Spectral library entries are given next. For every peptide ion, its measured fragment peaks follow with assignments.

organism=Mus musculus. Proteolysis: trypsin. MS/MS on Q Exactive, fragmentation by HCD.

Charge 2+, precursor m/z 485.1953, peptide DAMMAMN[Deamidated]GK
{70.066, 9},
{72.081, 14},
{74.061, 4},
{81.040, 4},
{84.045, 4},
{84.081, 19} "imm(K-NH3)",
{86.097, 93},
{88.040, 7} "a1",
{91.784, 6},
{101.071, 4},
{102.055, 5},
{104.053, 100} "imm(M)",
{104.071, 5},
{120.081, 5},
{126.055, 5},
{129.102, 21} "y1-H2O",
{130.086, 9} "y1-NH3",
{131.118, 33},
{136.076, 4},
{141.066, 10},
{147.113, 16} "y1",
{159.076, 60} "a2",
{171.076, 5},
{173.092, 15},
{175.090, 8},
{175.119, 9},
{186.123, 4} "y2-H2O",
{187.071, 40} "b2",
{187.090, 7},
{189.087, 26},
{191.103, 4},
{203.084, 9},
{204.134, 34} "y2",
{208.097, 6},
{214.154, 4},
{217.082, 17},
{225.123, 13},
{235.093, 11},
{242.150, 37},
{248.160, 5},
{255.145, 5},
{263.088, 5},
{272.172, 6},
{273.090, 9},
{301.151, 6} "y3-H2O",
{313.185, 4},
{318.111, 18} "b3",
{319.160, 40} "y3",
{334.125, 6} "int(AMM)",
{359.204, 23},
{420.221, 11},
{432.190, 4} "y4-H2O",
{449.154, 4} "b4",
{450.202, 15} "y4",
{467.242, 21},
{521.238, 40} "y5",
{529.308, 22},
{652.278, 36} "y6",
{658.349, 11},
{729.386, 62},
{752.379, 8},
{783.322, 9} "y7",
{840.415, 10},
{857.438, 4}
Assignment confidence: 99%

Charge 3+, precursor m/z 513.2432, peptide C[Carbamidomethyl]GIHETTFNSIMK
{110.072, 32} "imm(H)",
{120.081, 100} "imm(F)",
{129.102, 26} "y1-H2O",
{130.086, 20} "y1-NH3",
{133.043, 15} "a1",
{136.075, 11},
{143.118, 7},
{147.113, 38} "y1",
{159.113, 25},
{169.097, 5},
{185.165, 6},
{187.107, 5},
{187.144, 45},
{197.091, 6},
{201.124, 5} "int(SI)",
{214.118, 13},
{215.139, 7},
{218.060, 6} "b2",
{229.095, 7},
{234.145, 7},
{244.165, 20},
{255.145, 6},
{272.171, 8},
{278.153, 22} "y2",
{299.126, 6} "b5^2",
{308.199, 10},
{315.166, 6} "int(NSI)",
{328.162, 7},
{331.141, 6} "b3",
{340.643, 7} "b6-H2O^2",
{350.149, 5},
{359.190, 9},
{382.163, 6},
{413.182, 8},
{430.218, 5},
{440.208, 5} "a4",
{468.207, 11} "b4",
{471.270, 13},
{478.271, 15} "y4",
{551.355, 39},
{572.313, 27},
{580.218, 5},
{591.291, 6},
{592.310, 30} "y5",
{593.301, 7},
{654.334, 11},
{654.822, 12},
{667.387, 6},
{685.400, 16},
{695.894, 8},
{698.423, 6},
{699.428, 7},
{733.344, 9},
{739.385, 17} "y6",
{740.378, 7},
{751.362, 11},
{753.361, 6},
{764.308, 6},
{782.311, 5},
{799.337, 9} "b7",
{812.465, 11},
{832.442, 6},
{840.429, 10} "y7",
{850.423, 10}
Assignment confidence: 99%